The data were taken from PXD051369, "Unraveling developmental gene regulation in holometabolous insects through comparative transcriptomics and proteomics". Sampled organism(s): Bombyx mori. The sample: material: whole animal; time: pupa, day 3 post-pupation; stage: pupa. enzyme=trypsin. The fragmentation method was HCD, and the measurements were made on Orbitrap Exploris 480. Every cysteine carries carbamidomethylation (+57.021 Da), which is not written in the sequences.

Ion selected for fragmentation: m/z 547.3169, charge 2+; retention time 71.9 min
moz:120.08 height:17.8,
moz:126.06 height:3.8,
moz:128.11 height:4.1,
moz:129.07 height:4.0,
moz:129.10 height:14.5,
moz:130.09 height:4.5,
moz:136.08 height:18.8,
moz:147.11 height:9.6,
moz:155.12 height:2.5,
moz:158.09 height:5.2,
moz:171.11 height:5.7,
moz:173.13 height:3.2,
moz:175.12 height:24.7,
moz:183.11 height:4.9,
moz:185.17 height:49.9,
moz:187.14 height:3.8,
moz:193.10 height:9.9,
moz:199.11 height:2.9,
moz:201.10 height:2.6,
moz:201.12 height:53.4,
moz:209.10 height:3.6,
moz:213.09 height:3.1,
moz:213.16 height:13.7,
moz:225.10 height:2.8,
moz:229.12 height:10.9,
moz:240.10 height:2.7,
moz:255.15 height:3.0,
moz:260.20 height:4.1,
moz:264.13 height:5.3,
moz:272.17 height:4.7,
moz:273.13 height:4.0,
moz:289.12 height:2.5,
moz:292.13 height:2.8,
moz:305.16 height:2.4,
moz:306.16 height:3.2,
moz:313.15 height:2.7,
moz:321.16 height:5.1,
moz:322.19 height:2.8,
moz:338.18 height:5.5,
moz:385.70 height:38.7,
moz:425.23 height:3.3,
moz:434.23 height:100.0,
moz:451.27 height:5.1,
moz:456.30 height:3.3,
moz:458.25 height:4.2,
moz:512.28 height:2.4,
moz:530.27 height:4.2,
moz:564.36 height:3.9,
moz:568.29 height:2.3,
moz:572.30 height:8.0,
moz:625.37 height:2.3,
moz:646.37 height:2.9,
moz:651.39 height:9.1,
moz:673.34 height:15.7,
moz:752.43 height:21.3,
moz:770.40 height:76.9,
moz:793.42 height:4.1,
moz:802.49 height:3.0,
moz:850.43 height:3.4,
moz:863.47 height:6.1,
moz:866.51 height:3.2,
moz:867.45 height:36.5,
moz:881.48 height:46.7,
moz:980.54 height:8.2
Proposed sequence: LVETSLIYR (99%)
PTMs: none
Chemical formula: C50H84N12O15
Monoisotopic mass: 1092.6179 Da
Mass error: +1.2 ppm
Matched intensity: 30%
Taxon: Bombyx mori
Measured neutral mass: 1092.619 Da
Order not shown by the fragments: none
Marked peaks: 175.12 y1; 338.18 y2; 451.27 y3; 564.36 y4; 651.39 y5; 752.43 y6; 881.48 y7; 980.54 y8; 213.16 b2; 158.09 y1-NH3; 321.16 y2-NH3; 863.47 y7-H2O; 625.37 b6-H2O; 185.17 a2; 136.08 immonium Y
Probably mixed in: DLPPTNWPR, 2+, precursor 548.28. Ions: 229.12 b2; 272.17 y2; 458.25 y3; 572.30 y4; 673.34 y5; 770.40 y6; 867.45 y7